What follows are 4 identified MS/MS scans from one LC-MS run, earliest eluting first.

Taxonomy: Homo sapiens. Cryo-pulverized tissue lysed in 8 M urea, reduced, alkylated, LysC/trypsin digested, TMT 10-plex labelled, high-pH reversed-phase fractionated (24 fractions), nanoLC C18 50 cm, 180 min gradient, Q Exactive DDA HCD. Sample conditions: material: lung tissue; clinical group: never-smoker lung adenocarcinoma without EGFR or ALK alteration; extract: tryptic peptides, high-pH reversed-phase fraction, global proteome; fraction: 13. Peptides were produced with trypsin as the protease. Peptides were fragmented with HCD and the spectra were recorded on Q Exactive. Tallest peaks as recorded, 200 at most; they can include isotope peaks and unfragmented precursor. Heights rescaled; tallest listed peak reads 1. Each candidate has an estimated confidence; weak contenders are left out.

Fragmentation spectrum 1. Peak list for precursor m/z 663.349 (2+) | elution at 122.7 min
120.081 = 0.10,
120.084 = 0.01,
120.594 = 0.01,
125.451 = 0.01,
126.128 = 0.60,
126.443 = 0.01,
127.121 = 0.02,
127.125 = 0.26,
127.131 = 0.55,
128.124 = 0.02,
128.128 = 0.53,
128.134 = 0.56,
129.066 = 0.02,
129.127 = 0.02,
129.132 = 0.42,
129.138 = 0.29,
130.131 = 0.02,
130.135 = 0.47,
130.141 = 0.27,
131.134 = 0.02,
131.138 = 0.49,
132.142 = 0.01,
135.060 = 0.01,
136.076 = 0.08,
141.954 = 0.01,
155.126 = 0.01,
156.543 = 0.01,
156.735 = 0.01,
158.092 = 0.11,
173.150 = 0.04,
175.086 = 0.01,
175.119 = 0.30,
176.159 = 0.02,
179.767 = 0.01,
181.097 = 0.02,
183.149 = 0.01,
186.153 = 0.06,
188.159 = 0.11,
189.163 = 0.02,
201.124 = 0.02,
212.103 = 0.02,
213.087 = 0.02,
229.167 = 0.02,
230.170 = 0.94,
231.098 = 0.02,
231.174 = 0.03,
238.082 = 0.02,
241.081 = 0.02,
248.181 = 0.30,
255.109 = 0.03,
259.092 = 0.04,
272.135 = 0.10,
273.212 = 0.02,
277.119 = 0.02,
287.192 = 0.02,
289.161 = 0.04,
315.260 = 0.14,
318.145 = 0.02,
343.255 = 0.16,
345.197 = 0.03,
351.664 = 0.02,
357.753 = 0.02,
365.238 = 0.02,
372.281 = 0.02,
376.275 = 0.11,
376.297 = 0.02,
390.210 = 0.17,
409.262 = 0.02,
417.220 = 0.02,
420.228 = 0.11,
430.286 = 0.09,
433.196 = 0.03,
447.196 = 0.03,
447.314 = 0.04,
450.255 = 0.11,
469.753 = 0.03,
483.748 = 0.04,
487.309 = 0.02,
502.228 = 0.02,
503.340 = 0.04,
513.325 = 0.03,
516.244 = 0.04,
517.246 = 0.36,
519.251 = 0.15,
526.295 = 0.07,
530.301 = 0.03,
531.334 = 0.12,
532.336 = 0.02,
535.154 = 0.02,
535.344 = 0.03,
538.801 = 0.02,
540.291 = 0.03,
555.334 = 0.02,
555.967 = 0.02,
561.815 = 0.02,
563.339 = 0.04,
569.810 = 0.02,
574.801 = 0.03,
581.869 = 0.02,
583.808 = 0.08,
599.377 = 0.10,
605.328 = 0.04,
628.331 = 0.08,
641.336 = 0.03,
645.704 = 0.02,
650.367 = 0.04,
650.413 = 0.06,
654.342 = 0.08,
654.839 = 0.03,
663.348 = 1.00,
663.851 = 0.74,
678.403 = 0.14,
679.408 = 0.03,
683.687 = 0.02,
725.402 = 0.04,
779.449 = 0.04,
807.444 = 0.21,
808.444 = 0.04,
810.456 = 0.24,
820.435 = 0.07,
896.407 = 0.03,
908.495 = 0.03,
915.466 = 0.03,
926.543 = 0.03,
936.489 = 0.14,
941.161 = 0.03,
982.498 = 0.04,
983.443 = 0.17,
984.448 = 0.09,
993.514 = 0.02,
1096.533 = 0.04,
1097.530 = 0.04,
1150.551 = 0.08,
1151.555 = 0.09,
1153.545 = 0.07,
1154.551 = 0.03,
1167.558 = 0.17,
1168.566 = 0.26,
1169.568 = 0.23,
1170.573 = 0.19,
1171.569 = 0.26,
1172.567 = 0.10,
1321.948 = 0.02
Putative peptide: [TMT6plex]-LSTFEETNR, probability 99%
Share of listed intensity explained: 66%
Protein: Outer dense fiber protein 2 (ODF2, Q5BJF6)
Explained peaks:
- 120.08: imm. F
- 126.13: reporter
- 127.12: reporter
- 127.13: reporter
- 127.13: reporter
- 128.12: reporter
- 128.13: reporter
- 128.13: reporter
- 129.13: reporter
- 129.13: reporter
- 129.14: reporter
- 130.13: reporter
- 130.14: reporter
- 130.14: reporter
- 131.13: reporter
- 131.14: reporter
- 132.14: reporter iso1
- 158.09: y1-17
- 175.12: y1
- 230.17: tag ion
- 231.17: tag ion iso1
- 272.14: y2-17
- 289.16: y2
- 315.26: a1
- 343.26: b1
- 390.21: y3
- 430.29: b2
- 502.23: y4-17
- 503.34: a3
- 513.33: b3-18
- 519.25: y4
- 531.33: b3
- 532.34: b3 iso1
- 650.41: a4
- 654.34: p-18^2
- 654.84: p-18^2 iso1
- 663.35: p^2
- 663.85: p^2 iso1
- 678.40: b4
- 679.41: b4 iso1
- 779.45: a5
- 807.44: b5
- 808.44: b5 iso1
- 896.41: y7
- 908.50: a6
- 936.49: b6
- 983.44: y8
- 984.45: y8 iso1

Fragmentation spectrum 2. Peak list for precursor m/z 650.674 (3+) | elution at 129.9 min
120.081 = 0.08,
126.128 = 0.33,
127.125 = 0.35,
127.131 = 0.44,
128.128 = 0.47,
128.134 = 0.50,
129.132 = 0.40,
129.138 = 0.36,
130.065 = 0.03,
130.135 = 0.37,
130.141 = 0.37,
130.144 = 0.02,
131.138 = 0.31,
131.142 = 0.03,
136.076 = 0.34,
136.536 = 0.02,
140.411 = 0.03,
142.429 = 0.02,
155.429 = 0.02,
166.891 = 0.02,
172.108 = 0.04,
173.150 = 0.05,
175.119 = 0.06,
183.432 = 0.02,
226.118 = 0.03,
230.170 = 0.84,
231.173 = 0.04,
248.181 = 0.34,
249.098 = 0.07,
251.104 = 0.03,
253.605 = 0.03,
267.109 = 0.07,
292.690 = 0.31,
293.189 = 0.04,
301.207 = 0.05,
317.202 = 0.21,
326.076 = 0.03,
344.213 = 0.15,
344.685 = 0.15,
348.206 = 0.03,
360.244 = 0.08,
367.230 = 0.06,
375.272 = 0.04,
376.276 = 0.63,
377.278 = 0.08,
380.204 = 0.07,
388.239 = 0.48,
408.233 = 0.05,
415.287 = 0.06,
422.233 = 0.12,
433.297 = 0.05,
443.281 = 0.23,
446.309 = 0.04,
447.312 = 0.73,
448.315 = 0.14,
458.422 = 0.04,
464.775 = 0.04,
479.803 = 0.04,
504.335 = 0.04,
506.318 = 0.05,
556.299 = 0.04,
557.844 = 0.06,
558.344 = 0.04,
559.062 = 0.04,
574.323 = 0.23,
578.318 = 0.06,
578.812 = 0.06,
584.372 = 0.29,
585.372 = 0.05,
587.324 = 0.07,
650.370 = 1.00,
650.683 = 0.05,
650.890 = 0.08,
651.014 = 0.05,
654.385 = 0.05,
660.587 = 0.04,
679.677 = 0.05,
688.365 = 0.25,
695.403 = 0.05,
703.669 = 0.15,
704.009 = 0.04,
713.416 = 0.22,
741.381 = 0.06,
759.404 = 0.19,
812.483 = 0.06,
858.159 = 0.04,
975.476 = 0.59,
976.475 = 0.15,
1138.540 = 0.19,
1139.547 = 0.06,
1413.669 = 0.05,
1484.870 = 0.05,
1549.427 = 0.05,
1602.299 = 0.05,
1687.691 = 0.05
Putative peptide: [TMT6plex]-NVMNATDYVEHAK[TMT6plex], probability 99%
Share of listed intensity explained: 68%
Protein: Syntaxin-2 (STX2, P32856)
Explained peaks:
- 126.13: reporter
- 127.13: reporter
- 127.13: reporter
- 128.13: reporter
- 128.13: reporter
- 129.13: reporter
- 129.14: reporter
- 130.14: reporter
- 130.14: reporter
- 130.14: reporter
- 131.14: reporter
- 131.14: reporter
- 136.08: imm. Y
- 230.17: tag ion
- 231.17: tag ion iso1
- 249.10: int EH-18
- 267.11: int EH
- 292.69: y3^2
- 293.19: y3^2 iso1
- 344.21: b1
- 348.21: y4-18^2
- 376.28: y1
- 377.28: y1 iso1
- 415.29: a2
- 443.28: b2
- 447.31: y2
- 448.32: y2 iso1
- 574.32: b3
- 584.37: y3
- 585.37: y3 iso1
- 688.37: b4
- 695.40: y4-18
- 713.42: y4
- 759.40: b5
- 812.48: y5
- 975.48: b7
- 976.48: b7 iso1
- 1138.54: b8
- 1139.55: b8 iso1

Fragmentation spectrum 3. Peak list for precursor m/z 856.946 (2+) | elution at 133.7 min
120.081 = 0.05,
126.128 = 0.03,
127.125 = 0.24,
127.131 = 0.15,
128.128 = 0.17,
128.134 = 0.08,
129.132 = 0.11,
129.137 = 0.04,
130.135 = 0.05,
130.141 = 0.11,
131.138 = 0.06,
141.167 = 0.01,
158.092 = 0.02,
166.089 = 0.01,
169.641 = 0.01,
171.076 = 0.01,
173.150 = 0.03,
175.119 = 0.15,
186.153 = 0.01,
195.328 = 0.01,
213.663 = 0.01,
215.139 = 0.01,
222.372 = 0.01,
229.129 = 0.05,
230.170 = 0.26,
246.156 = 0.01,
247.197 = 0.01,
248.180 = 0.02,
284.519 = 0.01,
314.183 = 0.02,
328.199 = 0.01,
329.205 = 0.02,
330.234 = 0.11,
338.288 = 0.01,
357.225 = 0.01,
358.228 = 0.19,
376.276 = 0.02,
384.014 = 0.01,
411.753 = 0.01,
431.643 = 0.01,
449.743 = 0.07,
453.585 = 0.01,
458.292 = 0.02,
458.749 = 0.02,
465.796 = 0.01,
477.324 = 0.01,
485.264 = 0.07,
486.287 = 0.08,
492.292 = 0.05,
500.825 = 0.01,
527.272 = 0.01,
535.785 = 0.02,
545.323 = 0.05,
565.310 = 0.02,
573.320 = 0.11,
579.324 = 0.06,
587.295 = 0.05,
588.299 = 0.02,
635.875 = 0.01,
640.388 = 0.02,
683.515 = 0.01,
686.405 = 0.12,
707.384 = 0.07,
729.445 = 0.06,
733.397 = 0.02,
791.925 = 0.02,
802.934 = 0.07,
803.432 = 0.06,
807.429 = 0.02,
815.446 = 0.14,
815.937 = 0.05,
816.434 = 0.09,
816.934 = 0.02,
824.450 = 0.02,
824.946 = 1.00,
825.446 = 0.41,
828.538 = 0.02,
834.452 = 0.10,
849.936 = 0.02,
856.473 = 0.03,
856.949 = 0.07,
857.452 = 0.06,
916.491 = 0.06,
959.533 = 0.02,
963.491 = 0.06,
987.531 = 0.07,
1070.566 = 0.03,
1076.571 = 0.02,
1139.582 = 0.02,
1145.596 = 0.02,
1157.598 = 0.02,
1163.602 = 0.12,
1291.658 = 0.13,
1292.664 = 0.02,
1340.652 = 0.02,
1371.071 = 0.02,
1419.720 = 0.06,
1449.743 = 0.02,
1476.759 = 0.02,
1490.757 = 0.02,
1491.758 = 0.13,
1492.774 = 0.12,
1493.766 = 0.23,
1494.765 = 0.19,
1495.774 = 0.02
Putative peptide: [TMT6plex]-QQSLETAM[Oxidation]SFVAR, probability 99%
Share of listed intensity explained: 70%
Protein: Collagen alpha-3(VI) chain (COL6A3, P12111)
Explained peaks:
- 120.08: imm. F
- 126.13: reporter
- 127.13: reporter
- 127.13: reporter
- 128.13: reporter
- 128.13: reporter
- 129.13: reporter
- 129.14: reporter
- 130.14: reporter
- 130.14: reporter
- 131.14: reporter
- 158.09: y1-17
- 175.12: y1
- 229.13: y2-17
- 230.17: tag ion
- 246.16: y2
- 328.20: y3-17
- 330.23: a1
- 358.23: b1
- 458.29: a2
- 486.29: b2
- 492.29: y4
- 545.32: a3
- 573.32: b3
- 579.32: y5
- 686.41: b4
- 733.40: y7-64
- 815.45: b5
- 824.95: p-64^2
- 825.45: p-64^2 iso1
- 834.45: y8-64
- 856.95: p^2
- 857.45: p^2 iso1
- 916.49: b6
- 959.53: a7
- 963.49: y9-64
- 987.53: b7
- 1070.57: b8-64
- 1076.57: y10-64
- 1157.60: b9-64
- 1163.60: y11-64
- 1291.66: y12-64
- 1292.66: y12-64 iso1

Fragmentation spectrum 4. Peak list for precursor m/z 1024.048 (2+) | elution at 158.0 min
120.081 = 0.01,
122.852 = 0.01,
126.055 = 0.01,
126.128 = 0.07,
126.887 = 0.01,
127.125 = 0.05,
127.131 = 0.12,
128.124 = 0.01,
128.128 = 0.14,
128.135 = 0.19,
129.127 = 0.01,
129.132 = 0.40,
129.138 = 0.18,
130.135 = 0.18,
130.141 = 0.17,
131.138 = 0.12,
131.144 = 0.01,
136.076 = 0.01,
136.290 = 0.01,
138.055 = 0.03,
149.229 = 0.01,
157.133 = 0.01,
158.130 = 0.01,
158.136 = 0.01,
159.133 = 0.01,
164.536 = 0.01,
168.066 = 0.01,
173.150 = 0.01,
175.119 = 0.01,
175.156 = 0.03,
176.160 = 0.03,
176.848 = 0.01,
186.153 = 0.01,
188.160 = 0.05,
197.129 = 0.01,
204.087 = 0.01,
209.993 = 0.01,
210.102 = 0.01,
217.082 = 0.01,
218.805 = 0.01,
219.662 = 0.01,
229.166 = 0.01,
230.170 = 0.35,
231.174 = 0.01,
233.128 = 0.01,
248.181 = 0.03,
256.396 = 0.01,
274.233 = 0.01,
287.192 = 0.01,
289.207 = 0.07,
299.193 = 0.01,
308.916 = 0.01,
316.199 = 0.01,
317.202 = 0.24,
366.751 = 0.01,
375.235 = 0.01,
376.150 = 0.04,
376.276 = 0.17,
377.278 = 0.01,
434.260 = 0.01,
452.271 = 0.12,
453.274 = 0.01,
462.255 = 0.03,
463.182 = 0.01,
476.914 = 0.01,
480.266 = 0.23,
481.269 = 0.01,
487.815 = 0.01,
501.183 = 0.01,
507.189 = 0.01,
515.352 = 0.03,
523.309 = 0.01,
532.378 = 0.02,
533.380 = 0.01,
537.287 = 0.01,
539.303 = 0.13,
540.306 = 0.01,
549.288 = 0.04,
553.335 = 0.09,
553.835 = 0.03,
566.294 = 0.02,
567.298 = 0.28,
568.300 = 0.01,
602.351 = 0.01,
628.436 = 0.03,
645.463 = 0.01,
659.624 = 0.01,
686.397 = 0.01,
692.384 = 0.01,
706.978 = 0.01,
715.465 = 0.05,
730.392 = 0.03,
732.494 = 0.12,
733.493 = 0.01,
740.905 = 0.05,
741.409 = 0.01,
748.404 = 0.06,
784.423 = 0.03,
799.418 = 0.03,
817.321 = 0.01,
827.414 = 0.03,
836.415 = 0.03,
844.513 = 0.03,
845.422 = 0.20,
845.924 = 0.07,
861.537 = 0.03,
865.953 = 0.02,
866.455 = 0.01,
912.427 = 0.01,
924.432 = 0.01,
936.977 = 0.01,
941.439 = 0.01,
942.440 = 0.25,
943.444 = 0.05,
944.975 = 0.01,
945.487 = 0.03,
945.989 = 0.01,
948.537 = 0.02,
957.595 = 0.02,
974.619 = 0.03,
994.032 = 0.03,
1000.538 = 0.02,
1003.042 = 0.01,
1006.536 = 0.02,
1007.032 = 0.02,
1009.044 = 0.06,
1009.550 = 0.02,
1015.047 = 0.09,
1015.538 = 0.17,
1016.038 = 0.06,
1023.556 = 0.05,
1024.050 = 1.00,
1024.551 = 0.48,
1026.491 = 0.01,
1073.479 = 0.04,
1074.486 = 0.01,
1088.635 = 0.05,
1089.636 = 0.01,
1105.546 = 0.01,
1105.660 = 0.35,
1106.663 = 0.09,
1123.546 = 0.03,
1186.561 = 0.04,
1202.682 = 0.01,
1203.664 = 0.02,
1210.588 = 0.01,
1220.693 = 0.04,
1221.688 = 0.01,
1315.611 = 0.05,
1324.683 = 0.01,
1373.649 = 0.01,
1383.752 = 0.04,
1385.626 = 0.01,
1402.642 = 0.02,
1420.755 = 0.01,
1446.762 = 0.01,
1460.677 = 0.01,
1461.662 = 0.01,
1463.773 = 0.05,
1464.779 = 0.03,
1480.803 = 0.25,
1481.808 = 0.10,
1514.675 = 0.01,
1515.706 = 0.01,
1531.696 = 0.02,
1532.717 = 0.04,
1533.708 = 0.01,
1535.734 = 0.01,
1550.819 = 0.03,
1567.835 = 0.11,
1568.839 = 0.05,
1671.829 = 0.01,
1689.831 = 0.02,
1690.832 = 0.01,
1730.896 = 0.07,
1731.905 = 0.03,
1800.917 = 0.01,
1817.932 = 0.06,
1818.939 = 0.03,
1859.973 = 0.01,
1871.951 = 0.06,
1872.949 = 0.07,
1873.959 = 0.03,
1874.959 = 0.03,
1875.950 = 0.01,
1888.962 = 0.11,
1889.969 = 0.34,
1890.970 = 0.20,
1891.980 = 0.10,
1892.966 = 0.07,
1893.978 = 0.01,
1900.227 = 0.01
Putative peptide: [TMT6plex]-SYSPYDMLESIRK[TMT6plex], probability 99%
Share of listed intensity explained: 75%
Explained peaks:
- 126.13: reporter
- 127.13: reporter
- 127.13: reporter
- 128.12: reporter
- 128.13: reporter
- 128.14: reporter
- 129.13: reporter
- 129.13: reporter
- 129.14: reporter
- 130.14: reporter
- 130.14: reporter
- 131.14: reporter
- 131.14: reporter
- 136.08: imm. Y
- 217.08: int ES
- 230.17: tag ion
- 231.17: tag ion iso1
- 289.21: a1
- 317.20: b1
- 376.15: int PYD
- 376.28: y1
- 377.28: y1 iso1
- 452.27: a2
- 453.27: a2 iso1
- 462.26: b2-18
- 463.18: int SPYD
- 480.27: b2
- 481.27: b2 iso1
- 487.82: y6^2
- 507.19: int PYDM
- 515.35: y2-17
- 532.38: y2
- 533.38: y2 iso1
- 539.30: a3
- 540.31: a3 iso1
- 549.29: b3-18
- 553.34: y7^2
- 553.84: y7^2 iso1
- 567.30: b3
- 568.30: b3 iso1
- 628.44: y3-17
- 645.46: y3
- 692.38: y9^2
- 715.47: y4-17
- 732.49: y4
- 733.49: y4 iso1
- 740.91: y10^2
- 741.41: y10^2 iso1
- 784.42: y11^2
- 799.42: a5
- 827.41: b5
- 836.42: b12^2
- 844.51: y5-17
- 861.54: y5
- 865.95: y12^2
- 866.46: y12^2 iso1
- 924.43: b6-18
- 942.44: b6
- 943.44: b6 iso1
- 957.60: y6-17
- 974.62: y6
- 1015.05: p-18^2
- 1015.54: p-17^2
- 1016.04: p-17^2 iso1
- 1024.05: p^2
- 1024.55: p^2 iso1
- 1073.48: b7
- 1074.49: b7 iso1
- 1088.64: y7-17
- 1089.64: y7-17 iso1
- 1105.66: y7
- 1106.66: y7 iso1
- 1186.56: b8
- 1202.68: y8-18
- 1203.66: y8-17
- 1220.69: y8
- 1221.69: y8 iso1
- 1315.61: b9
- 1383.75: y9
- 1402.64: b10
- 1463.77: y10-17
- 1464.78: y10-17 iso1
- 1480.80: y10
- 1481.81: y10 iso1
- 1550.82: y11-17
- 1567.84: y11
- 1568.84: y11 iso1
- 1671.83: b12
- 1730.90: y12
- 1731.91: y12 iso1